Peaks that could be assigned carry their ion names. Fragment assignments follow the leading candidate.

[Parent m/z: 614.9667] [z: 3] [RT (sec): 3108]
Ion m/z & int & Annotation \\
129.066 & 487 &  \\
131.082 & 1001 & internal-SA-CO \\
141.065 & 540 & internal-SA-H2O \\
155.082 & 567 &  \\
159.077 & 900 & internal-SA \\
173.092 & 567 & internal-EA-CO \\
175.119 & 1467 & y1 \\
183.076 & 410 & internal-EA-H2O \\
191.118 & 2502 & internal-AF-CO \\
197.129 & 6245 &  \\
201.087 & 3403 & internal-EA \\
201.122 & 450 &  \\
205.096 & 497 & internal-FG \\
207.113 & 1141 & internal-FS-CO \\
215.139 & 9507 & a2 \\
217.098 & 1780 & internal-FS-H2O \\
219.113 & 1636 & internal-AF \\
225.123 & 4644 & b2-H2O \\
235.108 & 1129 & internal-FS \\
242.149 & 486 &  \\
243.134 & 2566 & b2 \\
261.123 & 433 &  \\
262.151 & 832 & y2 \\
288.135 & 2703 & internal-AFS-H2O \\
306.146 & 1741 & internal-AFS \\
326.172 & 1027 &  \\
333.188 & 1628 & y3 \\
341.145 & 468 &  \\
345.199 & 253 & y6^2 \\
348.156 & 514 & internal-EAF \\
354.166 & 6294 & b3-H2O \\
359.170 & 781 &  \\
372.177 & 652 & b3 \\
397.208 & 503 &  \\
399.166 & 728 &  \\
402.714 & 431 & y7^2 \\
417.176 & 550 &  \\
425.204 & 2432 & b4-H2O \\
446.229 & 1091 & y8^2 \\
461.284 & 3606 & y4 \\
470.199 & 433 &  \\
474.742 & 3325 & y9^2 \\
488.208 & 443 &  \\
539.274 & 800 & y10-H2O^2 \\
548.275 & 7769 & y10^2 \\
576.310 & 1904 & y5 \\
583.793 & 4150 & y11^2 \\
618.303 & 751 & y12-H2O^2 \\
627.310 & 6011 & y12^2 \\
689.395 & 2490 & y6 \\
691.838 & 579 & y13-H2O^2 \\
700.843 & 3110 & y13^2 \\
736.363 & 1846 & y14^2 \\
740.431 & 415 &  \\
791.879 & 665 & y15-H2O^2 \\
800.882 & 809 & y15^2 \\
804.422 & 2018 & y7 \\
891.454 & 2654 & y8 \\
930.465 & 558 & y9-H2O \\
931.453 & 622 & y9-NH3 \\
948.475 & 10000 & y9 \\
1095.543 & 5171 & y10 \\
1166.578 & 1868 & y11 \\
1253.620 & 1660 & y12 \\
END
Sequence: ELEAFSAFGSDLDKASR
Reliability: 0.99
Modifications: none
Formula: C80H123N21O29
Calculated mass: 1841.8796 Da
Mass error: -0.7 ppm
Backbone bonds with an ion: 15 of 16
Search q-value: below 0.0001
Protein match: ATP synthase subunit alpha (atpA, Q0RDB2)
Species: Frankia alni
Order not fixed by the main ion series: E1-L2

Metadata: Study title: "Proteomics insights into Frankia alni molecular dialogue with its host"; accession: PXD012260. In terms of species, the sample is from Frankia alni ACN14a. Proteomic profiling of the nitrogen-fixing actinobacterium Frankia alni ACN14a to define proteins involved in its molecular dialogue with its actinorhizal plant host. The sample: strain: ACN14a. Peptides were generated by digestion with trypsin. The experiment used Q Exactive as its mass spectrometer.